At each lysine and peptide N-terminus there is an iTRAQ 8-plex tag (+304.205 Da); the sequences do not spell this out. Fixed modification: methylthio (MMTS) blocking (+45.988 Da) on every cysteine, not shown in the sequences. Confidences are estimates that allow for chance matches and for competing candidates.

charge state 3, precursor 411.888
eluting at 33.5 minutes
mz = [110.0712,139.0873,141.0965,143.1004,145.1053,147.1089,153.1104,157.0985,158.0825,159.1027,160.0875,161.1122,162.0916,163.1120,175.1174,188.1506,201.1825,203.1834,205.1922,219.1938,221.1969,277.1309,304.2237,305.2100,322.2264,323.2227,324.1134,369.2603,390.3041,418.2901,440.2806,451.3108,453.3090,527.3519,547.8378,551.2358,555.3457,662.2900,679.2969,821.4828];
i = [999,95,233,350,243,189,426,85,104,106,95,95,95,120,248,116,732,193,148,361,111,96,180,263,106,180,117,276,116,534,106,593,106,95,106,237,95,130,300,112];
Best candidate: LHQNICR
Match confidence: 98%
Theoretical neutral mass: 1232.6425 Da
Intensity explained: 34%
Bond coverage: 5 of 6
Source protein: Phenylalanine--tRNA ligase beta subunit (FARSB, Q9NSD9)
Organism: Homo sapiens
Peaks accounted for: 175.12 = y1; 324.11 = y2; 551.24 = y4; 679.30 = y5; 418.29 = b1; 555.35 = b2; 390.30 = a1; 527.35 = a2; 110.07 = H immonium; 305.21 = whole tag

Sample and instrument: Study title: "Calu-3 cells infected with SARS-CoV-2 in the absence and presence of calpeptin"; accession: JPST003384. The biological material was derived from Homo sapiens. Cell lysate proteins digested and fractionated (apparently cation exchange, CEX fractions); 85 min LC gradient on a TripleTOF 5600. Recorded for this sample: strain: Calu-3; material: cells. Protein cleavage by trypsin. Instrument for these spectra: TripleTOF 5600.